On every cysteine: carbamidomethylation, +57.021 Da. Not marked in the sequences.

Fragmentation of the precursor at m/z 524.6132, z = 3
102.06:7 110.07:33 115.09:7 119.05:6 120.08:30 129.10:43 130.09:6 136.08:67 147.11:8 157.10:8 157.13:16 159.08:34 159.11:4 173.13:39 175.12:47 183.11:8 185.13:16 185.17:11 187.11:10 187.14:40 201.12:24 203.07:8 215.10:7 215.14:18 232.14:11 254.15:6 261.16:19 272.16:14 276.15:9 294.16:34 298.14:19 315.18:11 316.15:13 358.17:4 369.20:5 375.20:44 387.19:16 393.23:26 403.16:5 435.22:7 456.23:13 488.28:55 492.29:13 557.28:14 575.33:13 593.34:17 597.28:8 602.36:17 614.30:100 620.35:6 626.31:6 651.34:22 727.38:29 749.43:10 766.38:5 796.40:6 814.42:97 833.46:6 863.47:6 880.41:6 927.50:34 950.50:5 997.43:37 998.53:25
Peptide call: GVHVVTVNDYLAER (99%)
PTMs: none; Chemical formula: C69H110N20O22; Monoisotopic mass: 1570.8104 Da; Explained intensity: 35%; Cleavages seen: 11 of 13; Measured neutral mass: 1570.818 Da; Stretches of unproven order: G1-V2, A12-E13
Matched peaks:
| m/z | ion |
|---|---|
| 102.06 | imm. E |
| 110.07 | imm. H |
| 129.10 | a2 |
| 136.08 | imm. Y |
| 157.10 | b2 |
| 175.12 | y1 |
| 276.15 | b3-H2O |
| 294.16 | b3 |
| 358.17 | y3-NH3 |
| 375.20 | y3 |
| 393.23 | b4 |
| 488.28 | y4 |
| 492.29 | b5 |
| 575.33 | b6-H2O |
| 593.34 | b6 |
| 651.34 | y5 |
| 766.38 | y6 |
| 880.41 | y7 |

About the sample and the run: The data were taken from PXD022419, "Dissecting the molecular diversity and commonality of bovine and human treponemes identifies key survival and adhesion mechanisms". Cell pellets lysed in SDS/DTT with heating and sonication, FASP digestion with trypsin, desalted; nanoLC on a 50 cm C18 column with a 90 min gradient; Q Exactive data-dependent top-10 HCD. Conditions of this sample: material: cell pellet. Protease for the digest: trypsin. Which instrument? Q Exactive.